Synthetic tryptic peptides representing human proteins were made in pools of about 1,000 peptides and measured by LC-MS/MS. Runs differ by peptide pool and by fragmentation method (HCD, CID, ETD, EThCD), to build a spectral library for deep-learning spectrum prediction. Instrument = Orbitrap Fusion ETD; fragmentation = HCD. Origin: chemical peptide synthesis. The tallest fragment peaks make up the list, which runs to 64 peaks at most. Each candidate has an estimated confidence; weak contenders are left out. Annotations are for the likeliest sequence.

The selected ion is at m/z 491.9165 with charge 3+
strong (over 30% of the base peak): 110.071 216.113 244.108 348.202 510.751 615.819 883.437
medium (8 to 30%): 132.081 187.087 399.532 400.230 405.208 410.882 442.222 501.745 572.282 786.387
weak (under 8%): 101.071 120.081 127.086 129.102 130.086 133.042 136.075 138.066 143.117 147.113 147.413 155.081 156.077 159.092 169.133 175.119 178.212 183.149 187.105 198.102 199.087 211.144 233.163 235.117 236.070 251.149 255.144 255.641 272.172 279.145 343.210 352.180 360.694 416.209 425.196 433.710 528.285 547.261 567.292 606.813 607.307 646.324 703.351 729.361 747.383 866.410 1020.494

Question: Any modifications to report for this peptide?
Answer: No, none.

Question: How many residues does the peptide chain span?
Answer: The peptide has 14 residues.

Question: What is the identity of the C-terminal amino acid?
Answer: R, arginine.

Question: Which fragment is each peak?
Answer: {"y1 +R": 175.119, "y2 +P": 272.172, "y3 +A": 343.210, "y4 +G": 400.230, "y5 +Q": 528.285, "y7 +SN": 729.361, "y8 +G": 786.387, "y9 +P": 883.437, "y9^2": 442.222, "y10 +H": 1020.494, "y10^2": 510.751, "y11^2 +L": 567.292, "y12^2 +P": 615.819, "y12^3": 410.882, "b2 +GW": 244.108, "y2-NH3": 255.144, "y9-NH3": 866.410, "y9-NH3^2": 433.710, "y10-H2O^2": 501.745, "y12-H2O^2": 606.813, "y12-NH3^2": 607.307, "a2": 216.113, "int(PG-CO)": 127.086, "int(PG)": 155.081, "int(PL-CO)": 183.149, "int(PL)": 211.144, "int(HP)": 235.117, "int(LH)": 251.149, "int(PLH)": 348.202, "immonium Q": 101.071, "immonium H": 110.071, "immonium W": 159.092}

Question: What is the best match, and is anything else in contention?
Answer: GWPLHPGSNQGAPR
How sure: high, 99%
Runners-up: n/a